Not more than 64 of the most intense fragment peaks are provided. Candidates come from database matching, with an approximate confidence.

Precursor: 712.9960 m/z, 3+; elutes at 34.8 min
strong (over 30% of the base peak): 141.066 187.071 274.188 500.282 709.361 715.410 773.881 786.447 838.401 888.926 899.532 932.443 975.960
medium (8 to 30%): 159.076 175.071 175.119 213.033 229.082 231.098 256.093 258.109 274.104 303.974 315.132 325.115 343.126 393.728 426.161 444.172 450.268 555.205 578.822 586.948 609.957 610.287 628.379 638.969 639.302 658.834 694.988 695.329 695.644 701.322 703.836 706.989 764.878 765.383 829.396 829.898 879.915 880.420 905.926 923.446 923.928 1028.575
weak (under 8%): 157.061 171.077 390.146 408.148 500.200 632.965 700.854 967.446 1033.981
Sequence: AN[+0.9840]SSTEETC[+57.0215]QELASKPEVR
Conf.: 0.95
Elemental formula: C85H141N25O37S | Error: +1.0 ppm | Explained intensity: 79% | Backbone bonds with an ion: 16 of 18 | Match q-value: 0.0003 | From protein: PAXIP1 associated glutamate rich protein 1 (PRRT2, A0AAA9TQS6) | Residues: 172-190 | Taxon: Bos taurus | Precursor neutral mass: 2135.966 Da
Interpreted peaks:
- internal SS-18, 157.061
- a2, 159.076
- internal SS, 175.071
- y1, 175.119
- b2, 187.071
- internal TE, 231.098
- b3-18, 256.093
- internal QE, 258.109
- b3, 274.104
- y2, 274.188
- b4-18, 343.126
- internal TC[+57.0215]Q, 390.146
- y7^2+, 393.728
- b5-18, 444.172
- y8^2+, 450.268
- y4, 500.282
- y10^2+, 578.822
- y5, 628.379
- y11^2+, 658.834
- parent-18^3+, 706.989
- y12^2+, 709.361
- y6, 715.410
- y13-18^2+, 764.878
- y13-18^2+ isotope, 765.383
- y13^2+, 773.881
- y7, 786.447
- y14-18^2+, 829.396
- y14-18^2+ isotope, 829.898
- y14^2+, 838.401
- y15-18^2+, 879.915
- y15-17^2+, 880.420
- y15^2+, 888.926
- y8, 899.532
- y16-17^2+, 923.928
- y16^2+, 932.443
- y17-17^2+, 967.446
- y17^2+, 975.960
- y9, 1028.575

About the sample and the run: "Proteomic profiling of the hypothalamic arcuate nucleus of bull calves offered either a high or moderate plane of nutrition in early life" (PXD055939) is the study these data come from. Material from Bos taurus was analysed. Sample conditions: material: hypothalamic arcuate nucleus. Proteins were cut into peptides with trypsin. Instrument: Q Exactive HF; fragmentation: HCD.